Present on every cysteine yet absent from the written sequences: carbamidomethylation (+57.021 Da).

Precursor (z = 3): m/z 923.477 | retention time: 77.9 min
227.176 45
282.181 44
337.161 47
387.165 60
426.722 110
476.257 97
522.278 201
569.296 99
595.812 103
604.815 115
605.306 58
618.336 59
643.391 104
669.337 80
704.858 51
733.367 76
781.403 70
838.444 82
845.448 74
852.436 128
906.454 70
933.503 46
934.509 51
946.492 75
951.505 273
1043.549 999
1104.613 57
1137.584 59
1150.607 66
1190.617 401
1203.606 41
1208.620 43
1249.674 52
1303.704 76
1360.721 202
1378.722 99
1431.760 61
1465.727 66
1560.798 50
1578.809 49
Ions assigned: y(5) at 643.391; y(7) +SD at 845.448; y(8) +T at 946.492; y(9) +P at 1043.549; y(9)^2 at 522.278; y(10) +F at 1190.617; y(10)^2 at 595.812; y(11) +L at 1303.704; y(12) +G at 1360.721; y(13) +A at 1431.760; y(14) +E at 1560.798; b(4) at 337.161; b(7) +PAL at 618.336; b(8) +Y at 781.403; b(9) +A at 852.436; b(9)^2 at 426.722; b(10) +V at 951.505; b(10)^2 at 476.257; b(11) +W at 1137.584; b(11)^2 at 569.296; b(12) +A at 1208.620; b(12)^2 at 604.815; b(13)^2 +E at 669.337; b(14)^2 +A at 704.858; b(15) +G at 1465.727; b(15)^2 at 733.367; b(16) +L at 1578.809; b(10)-H2O at 933.503; PAL internal at 282.181; WAE internal at 387.165; b(10)-H2O M+1 at 934.509
Best match: GHAAPALYAVWAEAGLFPTSDLQNLR
Estimated confidence: 0.99
Alternative assignments: n/a
Mods: none
Chemical formula: C127H190N34O36
Bonds covered: 15 of 25
Organism: Psylliodes chrysocephalus
Order not shown by the fragments: G1-A4, P5-L7, S20-D21, L22-R26

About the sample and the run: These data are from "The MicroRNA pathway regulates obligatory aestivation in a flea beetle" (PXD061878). Derived from Psylliodes chrysocephalus. Recorded for this sample: material: whole body, adult females (pool of 4). Proteins were subjected to digestion with trypsin. Acquisition: HCD on Q Exactive.